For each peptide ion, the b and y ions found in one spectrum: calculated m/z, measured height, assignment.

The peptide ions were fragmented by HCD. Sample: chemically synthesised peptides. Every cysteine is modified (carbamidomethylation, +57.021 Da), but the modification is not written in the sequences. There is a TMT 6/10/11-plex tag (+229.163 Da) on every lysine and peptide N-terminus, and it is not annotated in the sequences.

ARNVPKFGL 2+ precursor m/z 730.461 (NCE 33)
[301.207, 13] (b1);
[457.308, 35] (b2);
[562.869, 91] (b6^2);
[571.351, 26] (b3);
[580.361, 13] (y8^2);
[636.403, 96] (b7^2);
[664.914, 65] (b8^2);
[670.420, 48] (b4);
[693.450, 9] (y4);
[790.502, 100] (y5);
[889.571, 26] (y6);
[1003.614, 26] (y7)

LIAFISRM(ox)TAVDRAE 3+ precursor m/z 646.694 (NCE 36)
[148.060, 48] (y1);
[219.098, 44] (y2);
[343.254, 59] (b1);
[375.199, 100] (y3);
[456.338, 30] (b2);
[490.226, 19] (y4);
[515.834, 44] (b7^2);
[527.375, 56] (b3);
[589.294, 22] (y5);
[639.876, 7] (b9^2);
[660.331, 96] (y6);
[674.444, 93] (b4);
[724.928, 11] (b11^2);
[741.872, 4] (y13^2);
[761.379, 33] (y7);
[782.442, 22] (b12^2);
[787.528, 37] (b5);
[798.414, 11] (y14^2);
[860.492, 59] (b13^2);
[874.560, 7] (b6);
[908.414, 7] (y8)

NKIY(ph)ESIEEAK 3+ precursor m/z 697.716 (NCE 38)
[344.213, 26] (b1);
[351.239, 63] (b2^2);
[376.276, 68] (y1);
[407.781, 61] (b3^2);
[447.313, 92] (y2);
[529.296, 37] (b4^2);
[576.355, 72] (y3);
[593.817, 54] (b5^2);
[637.333, 47] (b6^2);
[693.875, 21] (b7^2);
[701.471, 8] (b2);
[705.398, 100] (y4);
[758.397, 38] (b8^2);
[814.555, 5] (b3);
[818.482, 28] (y5);
[822.918, 30] (b9^2);
[858.437, 10] (b10^2);
[874.468, 11] (y10^2);
[905.514, 26] (y6);
[1034.557, 11] (y7);
[1277.586, 7] (y8);
[1390.670, 4] (y9)